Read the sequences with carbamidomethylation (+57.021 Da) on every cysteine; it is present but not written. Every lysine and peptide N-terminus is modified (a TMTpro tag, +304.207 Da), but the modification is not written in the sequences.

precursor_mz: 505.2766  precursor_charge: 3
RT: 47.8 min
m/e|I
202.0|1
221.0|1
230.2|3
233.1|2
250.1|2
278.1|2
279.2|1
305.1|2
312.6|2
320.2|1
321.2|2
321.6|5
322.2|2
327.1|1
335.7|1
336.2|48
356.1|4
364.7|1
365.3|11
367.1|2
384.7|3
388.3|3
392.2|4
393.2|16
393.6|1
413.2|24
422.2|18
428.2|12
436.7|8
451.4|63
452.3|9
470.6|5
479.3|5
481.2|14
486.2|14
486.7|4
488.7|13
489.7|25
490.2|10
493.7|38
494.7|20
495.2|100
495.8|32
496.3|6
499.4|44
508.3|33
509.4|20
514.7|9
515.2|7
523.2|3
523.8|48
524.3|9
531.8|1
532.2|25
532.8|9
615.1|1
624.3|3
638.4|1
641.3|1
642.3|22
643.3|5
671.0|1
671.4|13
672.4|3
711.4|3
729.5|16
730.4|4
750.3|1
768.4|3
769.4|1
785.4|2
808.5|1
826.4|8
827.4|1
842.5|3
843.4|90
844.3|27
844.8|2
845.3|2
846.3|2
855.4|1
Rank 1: SSYSNYGK
Conf.: 99%
Modifications: only the fixed ones
Elemental formula: C55[13C]14H106N12[15N]4O21
Precursor mass error: +0.7 ppm
Backbone bonds with an ion: 7 of 7
Organism: Streptomyces formicae
Measured neutral mass: 1512.808 Da
Order not fixed by the main ion series: none
What each peak is: b5+ (843.4), y1+ (451.4), y3++ (336.2), precursor-H2O+++ (499.4), y2+ (508.3), b5+ M+1 (844.3), b7++ (532.2), b5-H2O++ (413.2), b3+ (642.3), b5++ (422.2), b4+ (729.5), y4++ (393.2), y3+ (671.4), b4++ (365.3), y2-H2O+ (490.2), y1+ M+1 (452.3), b5-NH3+ (826.4), y5++ (436.7), b3+ M+1 (643.3), b2+ (479.3), b1+ (392.2), b4+ M+1 (730.4), b3-H2O+ (624.3), y4-NH3+ (768.4), y3+ M+1 (672.4), y4+ (785.4), b5-NH3+ M+1 (827.4), y4-NH3+ M+1 (769.4)

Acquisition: The sample material stems from Streptomyces formicae. Recorded for this sample: material: whole-cell biomass; medium: SFM agar; time: 5 days growth. Digestion protease: trypsin. Data were collected with CID fragmentation on Orbitrap Eclipse. Low-resolution MS/MS; allow 0.5 m/z on fragment masses.